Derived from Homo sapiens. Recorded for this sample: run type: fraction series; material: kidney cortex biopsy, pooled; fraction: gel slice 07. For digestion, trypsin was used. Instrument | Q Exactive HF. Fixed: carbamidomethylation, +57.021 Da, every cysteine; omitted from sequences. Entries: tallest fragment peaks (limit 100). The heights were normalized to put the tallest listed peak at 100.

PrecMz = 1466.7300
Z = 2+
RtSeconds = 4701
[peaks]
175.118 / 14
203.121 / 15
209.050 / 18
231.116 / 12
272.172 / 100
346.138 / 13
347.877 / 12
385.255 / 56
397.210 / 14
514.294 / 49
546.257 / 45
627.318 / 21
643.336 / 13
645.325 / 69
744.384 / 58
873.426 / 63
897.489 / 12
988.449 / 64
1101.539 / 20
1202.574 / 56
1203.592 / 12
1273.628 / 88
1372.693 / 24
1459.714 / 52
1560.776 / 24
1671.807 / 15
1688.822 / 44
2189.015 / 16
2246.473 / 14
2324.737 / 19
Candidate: VMVDSLVEQEIQTSVATLDETEELPR picked at isotope +1 [fair, 75%]; or VMVDSLVEQ(deam)EIQTSVATLDETEELPR [speculative, 15%]
Peak assignments, assuming the first: {"y1": 175.118, "y2": 272.172, "y3": 385.255, "y4": 514.294, "y5": 643.336, "y8": 988.449, "y9": 1101.539, "y10": 1202.574, "y11": 1273.628, "y12": 1372.693, "y13": 1459.714, "y14": 1560.776, "y15": 1688.822, "b2": 231.116, "b6": 645.325, "b7": 744.384, "b8": 873.426, "y15-NH3": 1671.807, "b6-H2O": 627.318, "a2": 203.121}